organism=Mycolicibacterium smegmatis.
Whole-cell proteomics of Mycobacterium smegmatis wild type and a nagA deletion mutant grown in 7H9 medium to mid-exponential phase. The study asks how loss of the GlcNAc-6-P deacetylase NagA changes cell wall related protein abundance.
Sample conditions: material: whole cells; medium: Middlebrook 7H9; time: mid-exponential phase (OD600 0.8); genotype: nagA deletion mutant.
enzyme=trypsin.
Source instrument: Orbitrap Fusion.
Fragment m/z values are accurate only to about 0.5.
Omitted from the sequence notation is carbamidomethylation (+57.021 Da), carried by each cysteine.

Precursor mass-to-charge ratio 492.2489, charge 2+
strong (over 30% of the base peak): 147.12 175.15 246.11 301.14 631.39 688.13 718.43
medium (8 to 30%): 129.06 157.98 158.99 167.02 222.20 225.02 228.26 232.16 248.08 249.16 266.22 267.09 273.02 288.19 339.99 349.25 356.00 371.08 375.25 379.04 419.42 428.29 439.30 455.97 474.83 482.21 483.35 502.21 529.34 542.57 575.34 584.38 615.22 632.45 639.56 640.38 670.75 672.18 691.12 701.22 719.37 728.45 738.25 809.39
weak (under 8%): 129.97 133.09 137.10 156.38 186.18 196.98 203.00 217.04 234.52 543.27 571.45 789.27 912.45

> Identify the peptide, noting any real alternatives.
AGHSELVDR (almost certain, 99%)

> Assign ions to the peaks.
{"y1": 175.15, "y6": 718.43, "y5": 631.39, "b3": 266.22, "y4": 502.21, "b2": 129.06, "y6 isotope": 719.37, "p-H2O++": 483.35, "y7++": 428.29, "b3-H2O": 248.08, "b5": 482.21, "y5 isotope": 632.45, "b8": 809.39, "y8": 912.45}

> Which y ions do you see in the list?
y1, y4, y5, y6, y7 and y8.

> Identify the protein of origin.
Prokaryotic metallothionein (MSMEG_1766, A0QTA0), residues 69 to 77 (not unique: other genes encoding it, 1).

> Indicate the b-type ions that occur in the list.
b2, b3, b5 and b8.